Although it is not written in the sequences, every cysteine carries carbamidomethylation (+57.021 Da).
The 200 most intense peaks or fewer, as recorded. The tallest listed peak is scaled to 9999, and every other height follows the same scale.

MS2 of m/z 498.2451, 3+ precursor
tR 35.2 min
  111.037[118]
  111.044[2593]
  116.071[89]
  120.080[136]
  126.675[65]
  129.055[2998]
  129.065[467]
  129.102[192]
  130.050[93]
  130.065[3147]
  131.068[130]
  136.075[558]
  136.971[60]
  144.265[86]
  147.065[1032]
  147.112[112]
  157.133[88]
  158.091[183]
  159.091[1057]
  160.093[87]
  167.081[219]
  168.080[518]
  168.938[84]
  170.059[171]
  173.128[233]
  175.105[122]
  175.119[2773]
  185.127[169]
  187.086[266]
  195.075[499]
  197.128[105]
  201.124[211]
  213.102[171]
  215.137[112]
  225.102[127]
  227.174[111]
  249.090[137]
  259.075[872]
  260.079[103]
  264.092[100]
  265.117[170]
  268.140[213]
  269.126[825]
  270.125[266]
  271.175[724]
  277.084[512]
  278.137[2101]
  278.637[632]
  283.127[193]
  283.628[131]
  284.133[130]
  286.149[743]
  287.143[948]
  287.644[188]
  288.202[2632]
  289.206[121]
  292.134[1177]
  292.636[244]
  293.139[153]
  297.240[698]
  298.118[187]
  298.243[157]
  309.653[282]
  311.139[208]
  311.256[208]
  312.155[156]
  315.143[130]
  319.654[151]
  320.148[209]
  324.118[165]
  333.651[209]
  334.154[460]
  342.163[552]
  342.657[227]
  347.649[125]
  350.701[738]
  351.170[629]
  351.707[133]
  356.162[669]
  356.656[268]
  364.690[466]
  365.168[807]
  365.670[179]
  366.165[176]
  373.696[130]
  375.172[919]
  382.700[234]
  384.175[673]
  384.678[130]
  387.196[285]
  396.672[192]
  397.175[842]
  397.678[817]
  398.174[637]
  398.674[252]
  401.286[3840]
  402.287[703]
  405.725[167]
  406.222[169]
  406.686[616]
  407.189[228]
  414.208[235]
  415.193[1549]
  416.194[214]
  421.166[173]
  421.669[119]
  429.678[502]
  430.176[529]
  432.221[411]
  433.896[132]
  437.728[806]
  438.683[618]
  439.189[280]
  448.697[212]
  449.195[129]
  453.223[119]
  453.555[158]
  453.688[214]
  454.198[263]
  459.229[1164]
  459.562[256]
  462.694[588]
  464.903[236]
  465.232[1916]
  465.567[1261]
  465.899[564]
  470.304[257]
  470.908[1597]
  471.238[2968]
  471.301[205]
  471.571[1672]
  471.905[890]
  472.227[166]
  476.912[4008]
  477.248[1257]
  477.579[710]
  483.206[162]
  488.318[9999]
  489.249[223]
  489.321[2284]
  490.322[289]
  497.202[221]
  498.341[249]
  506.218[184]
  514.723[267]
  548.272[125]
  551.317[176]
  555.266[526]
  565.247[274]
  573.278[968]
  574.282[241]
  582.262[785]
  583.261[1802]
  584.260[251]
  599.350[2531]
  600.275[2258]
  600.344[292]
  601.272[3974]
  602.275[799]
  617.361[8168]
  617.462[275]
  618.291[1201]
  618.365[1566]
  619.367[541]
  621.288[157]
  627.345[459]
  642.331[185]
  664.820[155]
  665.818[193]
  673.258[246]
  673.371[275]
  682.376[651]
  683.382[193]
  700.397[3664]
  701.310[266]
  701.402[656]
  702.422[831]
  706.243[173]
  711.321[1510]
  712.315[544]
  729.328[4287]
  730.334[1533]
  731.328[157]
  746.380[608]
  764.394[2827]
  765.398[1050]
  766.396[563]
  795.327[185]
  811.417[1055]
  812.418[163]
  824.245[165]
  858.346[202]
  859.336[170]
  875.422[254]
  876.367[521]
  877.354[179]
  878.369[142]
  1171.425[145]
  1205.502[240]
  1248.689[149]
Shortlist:
  EREWQM(ox)ESLIR - 99%
PTMs: oxidation on M6 | Theoretical neutral mass: 1491.7140 Da | Intensity explained: 58% | Species: Homo sapiens | Observed mass: 1491.713 Da
Peak labels:
y1	175.119
y2	288.202
y3	401.286
y4	488.318
y5	617.361
y6	764.394
y6^2	382.700
b2	286.149
b3	415.193
b4	601.272
b5	729.328
b5^2	365.168
b6	876.367
b6^2	438.683
y1-NH3	158.091
y2-NH3	271.175
y4-H2O	470.304
y5-H2O	599.350
y6-CH4SO	700.397
y6-H2O	746.380
y6-CH4SO^2	350.701
y6-H2O^2	373.696
y7-NH3	875.422
y7-H2O^2	437.728
b2-H2O	268.140
b2-NH3	269.126
b4-H2O	583.261
b4-H2O^2	292.134
b5-H2O	711.321
b5-H2O^2	356.162
b5-NH3^2	356.656
b6-H2O	858.346
b6-NH3	859.336
b6-H2O^2	429.678
b6-NH3^2	430.176
a3	387.196
a4	573.278
p-CH4SO^3	476.912
SL-CO internal	173.128
SL internal	201.124
LI internal	227.174
M(ox)E-CO internal	249.090
M(ox)E-H2O internal	259.075
M(ox)E internal	277.084
WQ internal	315.143
REW internal	472.227
imm(W)	159.091
imm(W) iso1	160.093
M(ox)E-H2O internal iso1	260.079
y2 iso1	289.206
b4-H2O^2 iso1	292.636
b4-H2O^2 iso2	293.139
b5^2 iso1	365.670
y3 iso1	402.287
b3 iso1	416.194
b6^2 iso1	439.189
p-CH4SO^3 iso1	477.248
p-CH4SO^3 iso2	477.579
y4 iso1	489.321
y4 iso2	490.322
a4 iso1	574.282
b4-H2O iso1	584.260
b4 iso1	602.275
y5 iso1	618.365
y5 iso2	619.367
y6-CH4SO iso1	701.402
b5 iso1	730.334
y6 iso1	765.398
y6 iso2	766.396

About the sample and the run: The sample derives from Homo sapiens. Digestion protease: trypsin. Fragmentation method: HCD.